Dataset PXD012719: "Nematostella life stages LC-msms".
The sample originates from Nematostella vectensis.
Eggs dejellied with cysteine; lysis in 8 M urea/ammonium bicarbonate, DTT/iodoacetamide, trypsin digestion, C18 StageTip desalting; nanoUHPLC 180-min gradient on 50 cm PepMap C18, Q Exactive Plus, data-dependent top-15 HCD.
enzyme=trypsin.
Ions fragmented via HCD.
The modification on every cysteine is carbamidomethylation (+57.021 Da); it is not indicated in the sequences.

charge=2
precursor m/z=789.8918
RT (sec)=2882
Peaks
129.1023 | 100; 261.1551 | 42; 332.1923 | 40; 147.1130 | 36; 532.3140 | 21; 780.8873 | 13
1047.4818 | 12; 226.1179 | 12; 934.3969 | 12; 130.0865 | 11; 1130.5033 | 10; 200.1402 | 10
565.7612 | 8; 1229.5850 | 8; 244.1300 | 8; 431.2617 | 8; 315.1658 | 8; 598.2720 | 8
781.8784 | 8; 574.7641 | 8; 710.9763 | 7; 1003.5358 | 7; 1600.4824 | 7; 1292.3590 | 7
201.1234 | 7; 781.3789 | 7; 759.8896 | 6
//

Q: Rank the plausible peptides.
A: KASCEAGTEITVANK
Match confidence: 0.99
Other contenders: none in contention

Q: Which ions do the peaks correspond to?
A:
129.1023: y1-H2O
261.1551: y2
332.1923: y3
147.1130: y1
532.3140: y5
780.8873: prec-H2O²⁺
1047.4818: b10
934.3969: b9
130.0865: y1-NH3
1130.5033: b11-H2O
200.1402: b2
565.7612: b11-H2O²⁺
1229.5850: b12-H2O
244.1300: y2-NH3
431.2617: y4
315.1658: y3-NH3
781.8784: prec-NH3²⁺ isotope
574.7641: b11²⁺
1003.5358: y10
201.1234: TV internal
781.3789: prec-NH3²⁺

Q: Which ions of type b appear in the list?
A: b2, b9, b10 and b11.

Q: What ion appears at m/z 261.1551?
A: Identity of m/z 261.1551: y2 - the last 2 residues (NK), charge 1+.

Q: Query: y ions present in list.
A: y1, y2, y3, y4, y5 and y10.